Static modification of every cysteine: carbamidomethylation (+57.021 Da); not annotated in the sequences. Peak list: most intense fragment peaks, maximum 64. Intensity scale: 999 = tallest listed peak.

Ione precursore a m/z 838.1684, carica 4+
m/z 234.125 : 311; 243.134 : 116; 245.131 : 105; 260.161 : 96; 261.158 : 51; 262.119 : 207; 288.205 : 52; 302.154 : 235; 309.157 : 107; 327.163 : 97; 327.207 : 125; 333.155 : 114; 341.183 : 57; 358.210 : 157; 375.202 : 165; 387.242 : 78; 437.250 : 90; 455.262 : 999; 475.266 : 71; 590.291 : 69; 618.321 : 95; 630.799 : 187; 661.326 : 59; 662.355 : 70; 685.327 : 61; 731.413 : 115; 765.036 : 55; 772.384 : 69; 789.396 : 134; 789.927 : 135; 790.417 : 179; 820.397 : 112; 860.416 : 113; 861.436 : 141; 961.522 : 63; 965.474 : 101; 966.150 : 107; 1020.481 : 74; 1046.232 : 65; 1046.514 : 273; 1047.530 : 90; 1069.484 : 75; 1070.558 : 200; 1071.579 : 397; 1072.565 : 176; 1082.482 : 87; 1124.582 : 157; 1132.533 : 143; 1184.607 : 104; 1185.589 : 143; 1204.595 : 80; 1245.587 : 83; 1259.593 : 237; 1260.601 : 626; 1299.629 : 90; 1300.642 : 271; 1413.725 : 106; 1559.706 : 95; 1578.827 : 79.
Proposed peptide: NVLESYYNHLWTNHPLGGSWHLLYPPNK 0.90
Formula: C158H221N41O41
Mass error: -0.7 ppm
Intensity explained: 25%
Cleavages seen: 9 of 27
Protein match: E3 ubiquitin-protein ligase DZIP3 (DZIP3, Q86Y13)
Position in protein: 430-457
Taxon: Homo sapiens
Matched peaks: 261.158 y2 | 309.157 PPN internal | 327.207 b3 | 341.183 y3-NH3 | 358.210 y3 | 437.250 y4-H2O | 455.262 y4 | 618.321 y5 | 661.326 b16³⁺ | 731.413 y6 | 789.927 y14²⁺ | 965.474 y24³⁺ | 1578.827 y14

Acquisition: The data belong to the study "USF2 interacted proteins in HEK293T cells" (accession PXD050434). The biological source of the sample is Homo sapiens. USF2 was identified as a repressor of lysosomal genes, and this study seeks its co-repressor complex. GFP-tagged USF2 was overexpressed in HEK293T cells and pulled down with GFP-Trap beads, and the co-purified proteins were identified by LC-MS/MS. Experimental condition: strain: HEK293T; material: cells; genotype: overexpression of GFP-USF2; treatment: GFP-Trap pull-down (bait GFP-USF2); extract: GFP-Trap eluate. Proteolysis was carried out with trypsin. Run on Orbitrap Exploris 240, fragmented with HCD.